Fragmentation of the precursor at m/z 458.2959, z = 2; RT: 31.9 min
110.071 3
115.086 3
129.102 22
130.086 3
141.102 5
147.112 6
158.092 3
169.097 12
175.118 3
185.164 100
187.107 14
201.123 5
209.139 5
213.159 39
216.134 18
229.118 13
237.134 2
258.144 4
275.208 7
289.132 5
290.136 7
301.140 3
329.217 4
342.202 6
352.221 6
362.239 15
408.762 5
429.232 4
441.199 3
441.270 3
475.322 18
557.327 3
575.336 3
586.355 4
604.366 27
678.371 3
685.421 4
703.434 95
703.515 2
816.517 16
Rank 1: VIVEISKK - 99%
PTMs: none | Cleavages seen: 7 of 7 | Neutral mass: 914.577 Da | Specificity: one end was not made by the enzyme
Peak labels:
110.071 3 ?
115.086 3 ?
129.102 22 y1-H2O
130.086 3 y1-NH3
141.102 5 ?
147.112 6 y1
158.092 3 ?
169.097 12 ?
175.118 3 ?
185.164 100 a2
187.107 14 ?
201.123 5 int. IS
209.139 5 ?
213.159 39 b2
216.134 18 int. SK
229.118 13 int. VE
237.134 2 ?
258.144 4 ?
275.208 7 y2
289.132 5 ?
290.136 7 ?
301.140 3 ?
329.217 4 int. ISK
342.202 6 int. IVE
352.221 6 y6²⁺
362.239 15 y3
408.762 5 y7²⁺
429.232 4 int. VEIS
441.199 3 ?
441.270 3 b4
475.322 18 y4
557.327 3 ?
575.336 3 ?
586.355 4 y5-H2O
604.366 27 y5
678.371 3 ?
685.421 4 y6-H2O
703.434 95 y6
703.515 2 ?
816.517 16 y7

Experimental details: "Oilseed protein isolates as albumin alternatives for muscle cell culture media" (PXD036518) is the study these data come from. The sample: organism: Glycine max; material: soybean protein isolate; extract: alkaline extraction, acid precipitation, soluble at pH 7.2, ultrafiltration 3 kDa. Protein digestion was performed with trypsin. Instrument used: Orbitrap Exploris 480. Fragmentation used: HCD.